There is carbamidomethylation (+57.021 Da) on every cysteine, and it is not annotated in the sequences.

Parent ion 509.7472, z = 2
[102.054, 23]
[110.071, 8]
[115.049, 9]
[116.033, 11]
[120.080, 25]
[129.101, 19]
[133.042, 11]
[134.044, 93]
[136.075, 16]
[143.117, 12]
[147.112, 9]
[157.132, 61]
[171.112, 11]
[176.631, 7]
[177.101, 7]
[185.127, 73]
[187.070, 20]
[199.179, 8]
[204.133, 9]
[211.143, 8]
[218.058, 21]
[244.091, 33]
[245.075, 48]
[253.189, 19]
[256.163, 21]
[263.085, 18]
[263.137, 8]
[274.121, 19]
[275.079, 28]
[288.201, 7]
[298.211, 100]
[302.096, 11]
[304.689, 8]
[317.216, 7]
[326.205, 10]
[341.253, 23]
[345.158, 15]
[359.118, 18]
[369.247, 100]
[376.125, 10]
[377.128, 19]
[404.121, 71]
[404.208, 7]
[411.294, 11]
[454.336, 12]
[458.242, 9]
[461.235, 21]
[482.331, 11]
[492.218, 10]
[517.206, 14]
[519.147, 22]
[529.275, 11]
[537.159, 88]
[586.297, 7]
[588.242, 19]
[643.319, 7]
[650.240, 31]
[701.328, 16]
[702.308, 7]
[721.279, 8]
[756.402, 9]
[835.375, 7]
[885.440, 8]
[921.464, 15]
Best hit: ALLALCGGED
ID confidence: very strong
PTMs: only the fixed ones
Elemental formula: C42H71N11O16S
Theoretical neutral mass: 1017.4801 Da
Cleavages seen: 7 of 9
Source protein: Annexin A6 (ANXA6, P08133)
Position in protein: 664-673
Organism: Homo sapiens
Measured neutral mass: 1017.480 Da
Residues whose order the peaks leave open: A1-L2
Peak annotations: 102.054 = immonium E | 115.049 = int GG | 116.033 = y(1)-H2O | 133.042 = immonium C(cam) | 134.044 = y(1) | 157.132 = a(2) | 185.127 = b(2) | 187.070 = int GE | 218.058 = int CG | 244.091 = int GGE | 245.075 = y(2)-H2O | 263.085 = y(2) | 274.121 = int LC | 275.079 = int CGG | 298.211 = b(3) | 302.096 = y(3)-H2O | 341.253 = a(4) | 345.158 = int ALC | 359.118 = y(4)-H2O | 369.247 = b(4) | 377.128 = y(4) | 404.121 = int CGGE | 411.294 = int LLAL | 454.336 = a(5) | 458.242 = int LALC | 482.331 = b(5) | 519.147 = y(5)-H2O | 537.159 = y(5) | 650.240 = y(6) | 721.279 = y(7) | 756.402 = b(8) | 885.440 = b(9)

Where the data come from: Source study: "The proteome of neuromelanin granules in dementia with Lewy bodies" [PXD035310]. Source species: Homo sapiens. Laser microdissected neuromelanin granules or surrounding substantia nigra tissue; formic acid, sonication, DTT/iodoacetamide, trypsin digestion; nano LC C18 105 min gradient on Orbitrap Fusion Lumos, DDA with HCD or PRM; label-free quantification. The peptides come from proteins digested with trypsin. Fragmentation was carried out by HCD, with Orbitrap Fusion Lumos as the instrument.